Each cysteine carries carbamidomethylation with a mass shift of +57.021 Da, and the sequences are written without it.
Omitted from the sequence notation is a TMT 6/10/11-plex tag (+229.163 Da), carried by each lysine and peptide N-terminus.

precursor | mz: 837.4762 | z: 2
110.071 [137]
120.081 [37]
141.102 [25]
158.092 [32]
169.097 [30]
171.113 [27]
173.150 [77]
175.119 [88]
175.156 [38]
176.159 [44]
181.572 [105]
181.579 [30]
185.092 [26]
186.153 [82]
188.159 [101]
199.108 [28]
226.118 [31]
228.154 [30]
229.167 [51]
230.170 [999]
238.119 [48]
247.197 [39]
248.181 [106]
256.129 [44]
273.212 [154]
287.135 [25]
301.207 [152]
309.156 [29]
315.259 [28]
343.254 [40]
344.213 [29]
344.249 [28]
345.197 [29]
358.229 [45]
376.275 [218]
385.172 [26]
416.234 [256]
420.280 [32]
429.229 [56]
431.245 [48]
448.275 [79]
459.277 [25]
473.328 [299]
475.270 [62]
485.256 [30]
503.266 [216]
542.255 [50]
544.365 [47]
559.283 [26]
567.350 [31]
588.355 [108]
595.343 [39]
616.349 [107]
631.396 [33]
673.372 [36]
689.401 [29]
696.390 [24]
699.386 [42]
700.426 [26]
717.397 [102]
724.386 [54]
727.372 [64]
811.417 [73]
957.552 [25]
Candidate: ADSITPTQSAPK
Confidence in the match: near certain
Runners-up: none found
Modifications: only the fixed ones; Precursor mass error: -1.4 ppm; Cleavages seen: 9 of 11; Residues whose order the peaks leave open: P6-Q8
Annotation:
y1 376.275
y2 473.328
y3 544.365
y4 631.396
y7 957.552
b1 301.207
b2 416.234
b3 503.266
b4 616.349
b5 717.397
b3-18 485.256
b5-18 699.386
a1 273.212
a3 475.270
a4 588.355
a5 689.401
internal SAP-18 238.119
internal SAP 256.129
internal QSA 287.135
tag ion 230.170

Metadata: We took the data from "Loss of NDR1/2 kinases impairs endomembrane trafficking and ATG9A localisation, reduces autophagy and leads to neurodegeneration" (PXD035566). Taxonomy: Mus musculus. Recorded for this sample: strain: C57BL/6J background; material: hippocampus; time: postnatal day 20; extract: total proteome (phospho-enrichment flow-through), high-pH reversed-phase fraction; tmt mix: 5 control and 5 Ndr1/2 double knockout hippocampi; fraction: high-pH fraction 4. Proteins were proteolysed with trypsin. Acquired on Orbitrap Eclipse with HCD.